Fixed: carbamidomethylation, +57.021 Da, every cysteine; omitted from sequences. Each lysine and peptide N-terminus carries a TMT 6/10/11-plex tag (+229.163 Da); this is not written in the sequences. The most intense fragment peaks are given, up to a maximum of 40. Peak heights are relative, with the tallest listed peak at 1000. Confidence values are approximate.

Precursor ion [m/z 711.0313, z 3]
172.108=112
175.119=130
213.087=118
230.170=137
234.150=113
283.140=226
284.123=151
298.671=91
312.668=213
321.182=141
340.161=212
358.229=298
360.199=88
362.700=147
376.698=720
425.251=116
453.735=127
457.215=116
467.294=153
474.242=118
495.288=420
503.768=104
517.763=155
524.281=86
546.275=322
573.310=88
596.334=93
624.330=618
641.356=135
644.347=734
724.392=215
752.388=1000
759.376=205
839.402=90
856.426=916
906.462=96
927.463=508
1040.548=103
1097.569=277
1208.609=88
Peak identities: 175.119 y1 | 360.199 y3 | 474.242 y4 | 573.310 y5 | 644.347 y6 | 759.376 y7 | 856.426 y8 | 927.463 y9 | 1040.548 y10 | 1097.569 y11 | 358.229 b1 | 495.288 b2 | 624.330 b3 | 312.668 b3^2 | 752.388 b4 | 376.698 b4^2 | 906.462 b6 | 453.735 b6^2 | 517.763 b7^2 | 546.275 b8^2 | 457.215 y4-NH3 | 839.402 y8-NH3 | 1208.609 y12-NH3 | 467.294 a2 | 596.334 a3 | 724.392 a4 | 213.087 internal PD | 283.140 internal QPG | 284.123 internal APD | 340.161 internal PGQG | 524.281 internal PGQGIA | 230.170 intact tag
Proposed peptide: QHEQPGQGIAPDAVNGQR - 99%
Monoisotopic mass: 2130.0769 Da | Matched intensity: 90% | Bond coverage: 15 of 17 | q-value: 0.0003 | Protein match: Lipopolysaccharide-responsive and beige-like anchor protein (LRBA, P50851) | Location: 1279-1296 | Protein's organism: Homo sapiens | Measured neutral mass: 2130.072 Da

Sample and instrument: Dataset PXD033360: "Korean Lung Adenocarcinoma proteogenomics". Sampled organism(s): Homo sapiens. Recorded for this sample: material: lung tissue; clinical group: never-smoker lung adenocarcinoma without EGFR or ALK alteration; extract: tryptic peptides, high-pH reversed-phase fraction, global proteome; fraction: 11. Protease for the digest: trypsin. The peptide ions were fragmented by HCD; the mass spectrometer was Q Exactive.